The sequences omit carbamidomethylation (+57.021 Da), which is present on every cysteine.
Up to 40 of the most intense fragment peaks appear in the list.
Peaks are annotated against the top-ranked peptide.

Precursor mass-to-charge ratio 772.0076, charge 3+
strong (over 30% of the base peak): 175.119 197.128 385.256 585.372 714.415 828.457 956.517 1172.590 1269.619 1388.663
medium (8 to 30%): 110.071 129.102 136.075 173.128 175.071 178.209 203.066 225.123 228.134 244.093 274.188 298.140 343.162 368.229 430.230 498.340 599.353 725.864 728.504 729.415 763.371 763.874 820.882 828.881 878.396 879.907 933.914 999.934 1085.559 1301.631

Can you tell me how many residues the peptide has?
Residues: 21.

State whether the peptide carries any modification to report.
Yes, the peptide is modified: deamidation on N7.

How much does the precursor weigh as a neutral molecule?
Subtract 1.00728 from the m/z and multiply the result by 3: 2313.001 Da.

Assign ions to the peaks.
  175.119 y_1
  385.256 y_3
  498.340 y_4
  585.372 y_5
  714.415 y_6
  828.457 y_7
  956.517 y_9
  1085.559 y_10
  1172.590 y_11
  1301.631 y_12
  1388.663 y_13
  763.371 y_14++
  820.882 y_15++
  878.396 y_16++
  999.934 y_18++
  203.066 b_2
  368.229 y_3-NH3
  933.914 y_17-H2O++
  298.140 b_3-H2O
  175.071 a_2
  228.134 int. LN
  244.093 int. NE
  110.071 immonium H
  763.874 y_14++ 13C

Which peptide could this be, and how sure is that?
DSLNEDN(deam)HSESEGANESIPIR, probability 95%

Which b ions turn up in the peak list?
b2.

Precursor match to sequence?
Error in ppm: +0.7 (calculated m/z 772.0070).

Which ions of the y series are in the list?
y1, y3, y4, y5, y6, y7, y9, y10, y11, y12, y13, y14, y15, y16 and y18.